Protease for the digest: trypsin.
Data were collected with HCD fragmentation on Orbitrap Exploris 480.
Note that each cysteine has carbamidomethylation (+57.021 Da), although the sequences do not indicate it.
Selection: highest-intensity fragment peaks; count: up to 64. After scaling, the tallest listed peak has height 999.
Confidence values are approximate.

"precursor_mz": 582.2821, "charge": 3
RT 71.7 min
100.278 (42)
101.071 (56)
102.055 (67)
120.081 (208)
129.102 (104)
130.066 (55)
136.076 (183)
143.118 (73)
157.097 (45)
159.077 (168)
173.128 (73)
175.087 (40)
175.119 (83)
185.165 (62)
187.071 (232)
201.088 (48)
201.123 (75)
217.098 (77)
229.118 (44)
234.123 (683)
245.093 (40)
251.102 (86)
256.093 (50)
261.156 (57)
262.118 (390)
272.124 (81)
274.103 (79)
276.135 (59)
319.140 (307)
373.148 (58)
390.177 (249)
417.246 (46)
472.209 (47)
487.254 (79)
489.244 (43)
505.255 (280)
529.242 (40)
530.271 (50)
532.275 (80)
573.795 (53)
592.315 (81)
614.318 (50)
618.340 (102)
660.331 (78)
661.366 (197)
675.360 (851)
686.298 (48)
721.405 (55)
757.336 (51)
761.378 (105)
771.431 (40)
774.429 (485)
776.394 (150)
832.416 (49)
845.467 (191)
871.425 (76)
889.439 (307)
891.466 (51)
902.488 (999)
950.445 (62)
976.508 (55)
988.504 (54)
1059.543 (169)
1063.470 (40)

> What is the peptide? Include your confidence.
DAVEAAEAVGATQDELR (confident)

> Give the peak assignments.
* 101.07 = immonium Q
* 102.06 = immonium E
* 159.08 = a(2)
* 175.12 = y(1)
* 187.07 = b(2)
* 417.25 = y(3)
* 530.27 = y(10)++
* 532.28 = y(4)
* 660.33 = y(5)
* 686.30 = b(7)
* 757.34 = b(8)
* 761.38 = y(6)
* 832.42 = y(7)
* 871.43 = y(8)-H2O
* 889.44 = y(8)
* 988.50 = y(9)
* 1059.54 = y(10)
Another precursor seems to contribute: NFGAVGIGLCR (2+, m/z 582.30): b(2) 262.12, b(3) 319.14, b(4) 390.18, b(5) 489.24, y(4) 505.26, y(5) 618.34, y(6) 675.36, y(7) 774.43, y(8) 845.47, y(9) 902.49